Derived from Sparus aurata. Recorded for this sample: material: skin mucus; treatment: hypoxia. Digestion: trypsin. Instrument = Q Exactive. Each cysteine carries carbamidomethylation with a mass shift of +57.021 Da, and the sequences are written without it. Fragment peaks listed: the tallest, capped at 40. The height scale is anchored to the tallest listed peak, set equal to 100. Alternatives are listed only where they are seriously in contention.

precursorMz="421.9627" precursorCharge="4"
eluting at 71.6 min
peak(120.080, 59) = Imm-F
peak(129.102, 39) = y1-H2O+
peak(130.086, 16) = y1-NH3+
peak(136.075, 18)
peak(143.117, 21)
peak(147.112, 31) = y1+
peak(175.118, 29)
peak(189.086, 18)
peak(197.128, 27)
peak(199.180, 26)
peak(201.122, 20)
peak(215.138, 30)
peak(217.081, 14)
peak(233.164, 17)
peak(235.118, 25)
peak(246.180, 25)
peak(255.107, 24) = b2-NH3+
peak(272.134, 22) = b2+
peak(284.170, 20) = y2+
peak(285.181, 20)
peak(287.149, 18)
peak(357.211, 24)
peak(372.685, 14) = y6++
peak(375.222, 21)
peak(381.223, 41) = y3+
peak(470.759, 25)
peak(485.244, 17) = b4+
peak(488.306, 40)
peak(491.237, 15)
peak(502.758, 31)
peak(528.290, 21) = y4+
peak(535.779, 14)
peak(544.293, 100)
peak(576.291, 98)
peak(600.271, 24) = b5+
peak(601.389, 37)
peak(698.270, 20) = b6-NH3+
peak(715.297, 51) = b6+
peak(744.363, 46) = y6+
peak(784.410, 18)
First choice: DRVNDDLISEFPHK (0.99)
Modified residues: none
Backbone bonds with an ion: 9 of 13
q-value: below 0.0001
Source protein: Discs large MAGUK scaffold protein 3 (DLG3, A0A671UMS3)
Location: 708-721